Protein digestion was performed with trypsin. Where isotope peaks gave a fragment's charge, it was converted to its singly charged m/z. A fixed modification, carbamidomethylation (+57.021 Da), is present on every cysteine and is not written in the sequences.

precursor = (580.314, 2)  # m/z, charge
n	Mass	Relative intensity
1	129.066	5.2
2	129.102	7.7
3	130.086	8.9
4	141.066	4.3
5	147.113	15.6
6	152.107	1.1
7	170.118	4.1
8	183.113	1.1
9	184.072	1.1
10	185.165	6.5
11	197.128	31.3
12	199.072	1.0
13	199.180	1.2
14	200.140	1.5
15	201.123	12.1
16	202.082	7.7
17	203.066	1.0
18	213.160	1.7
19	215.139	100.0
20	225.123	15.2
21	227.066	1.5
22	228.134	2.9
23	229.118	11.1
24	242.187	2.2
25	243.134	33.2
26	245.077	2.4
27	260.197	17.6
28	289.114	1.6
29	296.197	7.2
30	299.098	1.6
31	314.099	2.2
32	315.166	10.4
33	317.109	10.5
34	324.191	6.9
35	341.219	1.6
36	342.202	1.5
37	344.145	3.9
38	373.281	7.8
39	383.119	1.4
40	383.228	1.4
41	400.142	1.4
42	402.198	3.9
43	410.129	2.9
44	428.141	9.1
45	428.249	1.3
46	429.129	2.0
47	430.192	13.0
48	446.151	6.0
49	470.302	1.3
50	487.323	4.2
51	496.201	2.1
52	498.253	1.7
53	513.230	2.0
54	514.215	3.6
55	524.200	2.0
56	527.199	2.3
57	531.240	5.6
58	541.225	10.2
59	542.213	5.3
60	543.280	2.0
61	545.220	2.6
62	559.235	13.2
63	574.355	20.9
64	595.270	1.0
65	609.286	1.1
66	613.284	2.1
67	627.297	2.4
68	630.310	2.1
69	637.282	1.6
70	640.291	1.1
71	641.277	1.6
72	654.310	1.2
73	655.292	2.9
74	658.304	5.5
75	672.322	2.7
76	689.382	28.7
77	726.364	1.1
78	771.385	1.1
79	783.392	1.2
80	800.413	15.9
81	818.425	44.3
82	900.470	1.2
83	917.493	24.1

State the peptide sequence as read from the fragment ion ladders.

The precursor appears at m/z 580.314 with charge 2+; its neutral mass is 1158.613 Da.

y series, C-terminal end first, starting from the mass of water plus a proton (19.018):
y1 147.113: +128.095 = K
y2 260.197: +113.084 = L/I
y3 373.281: +113.084 = L/I
y4 487.323: +114.042 = N
y5 574.355: +87.032 = S
y6 689.382: +115.027 = D
y7 818.425: +129.043 = E
y8 917.493: +99.068 = V
From the last y ion to the intact peptide (MH+): 242.13 = a gap that may be E + L/I, or K + N (this step gives no order)

b series, read from the N-terminus, starting from a proton (1.007):
b2 243.134: +242.127 = a gap that may be E + L/I, or K + N (this step gives no order)
b3 342.202: +99.068 = V

Result: <gap 242.127>VEDSNLLK, incomplete where a mass is shown. Mass does not tell L from I, so L stands for either.

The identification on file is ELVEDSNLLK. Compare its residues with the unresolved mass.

242.127 = EL (calculated 242.127)
Whole peptide: calculated 1158.613 Da, measured 1158.613.

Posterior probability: 99%
Peak assignments: {"y1": 147.11, "y2": 260.20, "y3": 373.28, "y4": 487.32, "y5": 574.36, "y6": 689.38, "y7": 818.43, "y8": 917.49, "b2": 243.13, "b3": 342.20, "y1-18": 129.10, "y1-17": 130.09, "y2-18": 242.19, "y4-17": 470.30, "y7-18": 800.41, "y8-17": 900.47, "b2-18": 225.12, "b3-18": 324.19, "b6-18": 655.29, "a2": 215.14, "int SN-18": 184.07, "int LV-28": 185.17, "int NL-28": 200.14, "int VE-28": 201.12, "int SN": 202.08, "int DS": 203.07, "int LV": 213.16, "int ED-18": 227.07, "int NL": 228.13, "int VE": 229.12, "int ED": 245.08, "int DSN-18": 299.10, "int SNL": 315.17, "int DSN": 317.11, "int NLL": 341.22, "int VED": 344.15, "int SNLL": 428.25, "int DSNL": 430.19, "int EDSN": 446.15}